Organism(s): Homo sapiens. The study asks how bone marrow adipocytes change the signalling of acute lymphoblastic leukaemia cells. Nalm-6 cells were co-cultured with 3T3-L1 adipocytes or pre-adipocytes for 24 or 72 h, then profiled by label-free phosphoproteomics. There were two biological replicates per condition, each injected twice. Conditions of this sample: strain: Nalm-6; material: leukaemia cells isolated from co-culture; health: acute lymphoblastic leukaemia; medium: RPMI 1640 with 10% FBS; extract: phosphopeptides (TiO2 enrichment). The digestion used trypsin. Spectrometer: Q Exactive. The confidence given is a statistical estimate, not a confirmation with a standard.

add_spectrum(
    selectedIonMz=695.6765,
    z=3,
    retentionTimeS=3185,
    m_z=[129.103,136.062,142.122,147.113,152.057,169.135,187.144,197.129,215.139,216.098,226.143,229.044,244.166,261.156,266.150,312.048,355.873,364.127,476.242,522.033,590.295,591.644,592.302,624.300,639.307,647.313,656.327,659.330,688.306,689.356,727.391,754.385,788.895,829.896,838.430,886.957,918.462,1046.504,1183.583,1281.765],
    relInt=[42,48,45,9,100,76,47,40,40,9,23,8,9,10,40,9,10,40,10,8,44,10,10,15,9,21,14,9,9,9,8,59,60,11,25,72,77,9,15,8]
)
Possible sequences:
- LTPVS[+79.9663]PVQHQGATVNNTNK - 0.99
Error: +1.2 ppm; Share of listed intensity explained: 61%; Backbone bonds with an ion: 10 of 18; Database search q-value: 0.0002; Protein: DNA-binding protein RFX7 (RFX7, Q2KHR2); Protein positions: 1121-1139; Order taken from the database: L1-T2, P3-S5, P6-V7, H9-Q10, G11-T13, N16-T17
Peaks accounted for:
- y9, 918.462
- y17-H3PO4^2, 886.957
- y15-H3PO4^2, 788.895
- y14^2, 754.385
- a2, 187.144
- y5, 590.295
- y1-H2O, 129.103
- b2-H2O, 197.129
- PVS[+79.9663] internal, 364.127
- b2, 215.139
- y16-H3PO4^2, 838.430
- y12-H2O^2, 647.313
- y11, 1183.583
- y17^3, 624.300
- y12^2, 656.327
- y11^2, 592.302
- y2, 261.156
- y4, 476.242
- NT internal, 216.098
- y6, 689.356
- PVS[+79.9663]PVQ internal, 688.306
- b12-H2O^2, 639.307
- y1, 147.113